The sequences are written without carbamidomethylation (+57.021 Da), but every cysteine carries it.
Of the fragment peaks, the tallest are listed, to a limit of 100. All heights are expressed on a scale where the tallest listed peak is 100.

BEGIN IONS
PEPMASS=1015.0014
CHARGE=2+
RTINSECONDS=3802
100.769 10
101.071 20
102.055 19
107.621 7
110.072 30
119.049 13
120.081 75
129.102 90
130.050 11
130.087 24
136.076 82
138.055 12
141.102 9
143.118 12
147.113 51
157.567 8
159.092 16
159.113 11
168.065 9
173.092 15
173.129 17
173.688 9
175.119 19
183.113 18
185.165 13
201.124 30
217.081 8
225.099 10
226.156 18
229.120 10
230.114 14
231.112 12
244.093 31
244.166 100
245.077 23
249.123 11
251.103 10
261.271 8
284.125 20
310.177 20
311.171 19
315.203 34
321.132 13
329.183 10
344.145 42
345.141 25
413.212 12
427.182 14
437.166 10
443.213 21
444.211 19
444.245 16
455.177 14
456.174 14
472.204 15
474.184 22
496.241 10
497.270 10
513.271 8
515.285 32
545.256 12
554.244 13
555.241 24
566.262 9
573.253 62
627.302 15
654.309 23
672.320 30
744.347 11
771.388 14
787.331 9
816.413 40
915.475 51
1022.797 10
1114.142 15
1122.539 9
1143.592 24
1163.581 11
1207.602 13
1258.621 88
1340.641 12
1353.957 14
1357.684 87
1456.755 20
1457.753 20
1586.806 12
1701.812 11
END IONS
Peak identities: 147.113 -> y1 +K; 244.166 -> y2 +P; 315.203 -> y3 +A; 444.245 -> y4 +E; 515.285 -> y5 +A; 816.413 -> y8 +SDV; 915.475 -> y9 +V; 1143.592 -> y11 +EV; 1258.621 -> y12 +D; 1357.684 -> y13 +V; 1456.755 -> y14 +V; 201.124 -> b2 +VT; 329.183 -> b3 +Q; 444.211 -> b4 +D; 573.253 -> b5 +E; 672.320 -> b6 +V; 771.388 -> b7 +V; 129.102 -> y1-18; 130.087 -> y1-17; 226.156 -> y2-18; 497.270 -> y5-18; 183.113 -> b2-18; 311.171 -> b3-18; 427.182 -> b4-17; 555.241 -> b5-18; 654.309 -> b6-18; 173.129 -> a2; 545.256 -> a5; 217.081 -> int. DE-28; 229.120 -> int. EV; 230.114 -> int. TQ; 244.093 -> int. QD; 245.077 -> int. DE; 344.145 -> int. DEV; 345.141 -> int. TQD; 443.213 -> int. DEVV; 472.204 -> int. QDEV; 474.184 -> int. TQDE; 101.071 -> imm Q; 102.055 -> imm E; 1457.753 -> y14 isotope
Match: VTQDEVVDEVVSDVAEAPK, almost certain
PTMs: none; Explained intensity: 64%; Bond coverage: 14 of 18; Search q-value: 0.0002; Protein match: DNA gyrase subunit B (gyrB, P9WG45); Protein positions: 213-231; Protein's organism: Mycobacterium tuberculosis; Precursor neutral mass: 2027.988 Da; Residues whose order the peaks leave open: V1-T2, E9-V10, S12-V14

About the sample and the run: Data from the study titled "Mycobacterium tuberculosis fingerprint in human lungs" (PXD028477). Species listed for the study: Homo sapiens and Mycobacterium tuberculosis H37Rv. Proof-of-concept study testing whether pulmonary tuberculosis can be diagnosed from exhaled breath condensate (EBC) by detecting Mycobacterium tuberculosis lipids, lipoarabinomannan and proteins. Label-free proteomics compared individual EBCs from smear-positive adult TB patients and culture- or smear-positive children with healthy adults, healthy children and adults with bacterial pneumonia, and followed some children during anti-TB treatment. EBC lyophilised; 35 µg protein in 5% SDS, TCEP/chloroacetamide, S-Trap trypsin digestion; nanoLC C18 50 cm, 60 min gradient, Q Exactive HF-X DDA top12 HCD; Mascot search against human and M. tuberculosis H37Rv. Recorded for this sample: material: exhaled breath condensate; extract: total protein, trypsin digest. The peptides come from proteins digested with trypsin. The spectra were recorded on Q Exactive HF-X.